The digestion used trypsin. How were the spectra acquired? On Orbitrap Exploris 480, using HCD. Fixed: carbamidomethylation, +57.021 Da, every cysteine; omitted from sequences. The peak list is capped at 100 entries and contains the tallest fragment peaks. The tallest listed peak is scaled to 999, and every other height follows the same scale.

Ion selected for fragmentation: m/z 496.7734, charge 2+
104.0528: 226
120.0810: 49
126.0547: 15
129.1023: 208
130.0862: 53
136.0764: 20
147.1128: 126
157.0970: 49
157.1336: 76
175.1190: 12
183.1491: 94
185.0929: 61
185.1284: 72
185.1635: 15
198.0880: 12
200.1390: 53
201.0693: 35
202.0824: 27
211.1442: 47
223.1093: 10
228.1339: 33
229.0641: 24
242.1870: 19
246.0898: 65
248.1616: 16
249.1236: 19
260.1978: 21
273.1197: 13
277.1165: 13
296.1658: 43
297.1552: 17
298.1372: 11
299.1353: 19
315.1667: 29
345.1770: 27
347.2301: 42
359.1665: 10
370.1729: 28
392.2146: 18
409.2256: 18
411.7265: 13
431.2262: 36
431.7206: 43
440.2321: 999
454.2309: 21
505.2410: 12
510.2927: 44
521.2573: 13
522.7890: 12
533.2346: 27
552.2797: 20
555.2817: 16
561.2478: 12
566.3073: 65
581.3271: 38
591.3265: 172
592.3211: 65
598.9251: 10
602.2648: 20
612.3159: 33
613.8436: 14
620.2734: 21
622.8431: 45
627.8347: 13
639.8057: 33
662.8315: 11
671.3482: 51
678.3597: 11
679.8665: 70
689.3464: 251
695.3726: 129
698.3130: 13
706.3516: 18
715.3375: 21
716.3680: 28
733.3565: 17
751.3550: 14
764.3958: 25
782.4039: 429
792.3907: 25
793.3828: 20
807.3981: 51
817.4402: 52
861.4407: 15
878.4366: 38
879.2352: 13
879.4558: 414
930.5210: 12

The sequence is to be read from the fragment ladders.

With a charge of 2+, the precursor at m/z 496.7734 amounts to 991.532 Da as a neutral molecule.

Starting from water plus a proton (19.018), the y series reads from the C-terminus:
y1 147.1128: +128.0950 = K
y2 260.1978: +113.0850 = L/I
y3 347.2301: +87.0323 = S
y4 510.2927: +163.0626 = Y
y5 581.3271: +71.0344 = A
y6 695.3726: +114.0455 = N
y7 782.4039: +87.0313 = S
y8 879.4558: +97.0519 = P
Final y -> MH+: 113.08 = L/I

b-ion series, N-terminus onward, starting at 1.007 (a proton):
b2 211.1442: +210.1369 = tentatively L/I + P, order unknown
b(n) 733.3565: +522.2123 = a gap that this step does not resolve
From the last b ion up to MH+ less water: 241.17 = tentatively K + L/I, order unknown

IPSNAYSLK, calculated mass 991.534 Da, is the peptide that was matched. Telling L from I takes more than these masses.

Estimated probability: 99%
Ions assigned: y1 (147.1128) | y2 (260.1978) | y3 (347.2301) | y4 (510.2927) | y5 (581.3271) | y6 (695.3726) | y7 (782.4039) | y8 (879.4558) | y8(2+) (440.2321) | b2 (211.1442) | b7 (733.3565) | y1-H2O (129.1023) | y1-NH3 (130.0862) | y2-H2O (242.1870) | y7-H2O (764.3958) | y8-H2O (861.4407) | y8-H2O(2+) (431.2262) | y8-NH3(2+) (431.7206) | b7-H2O (715.3375) | a2 (183.1491) | internal-PS-CO (157.0970) | internal-PS (185.0929) | internal-SN (202.0824) | internal-SNA (273.1197) | internal-PSN (299.1353) | internal-PSNA (370.1729) | internal-PSNAY (533.2346) | immonium Y (136.0764)
Probably co-isolated: MNLSNLKPAEGSTK/3 at m/z 497.26, with b2 (246.0898) | y2 (248.1616) | y4 (392.2146) | y5 (521.2573) | y7 (689.3464) | y8 (817.4402) | y9 (930.5210)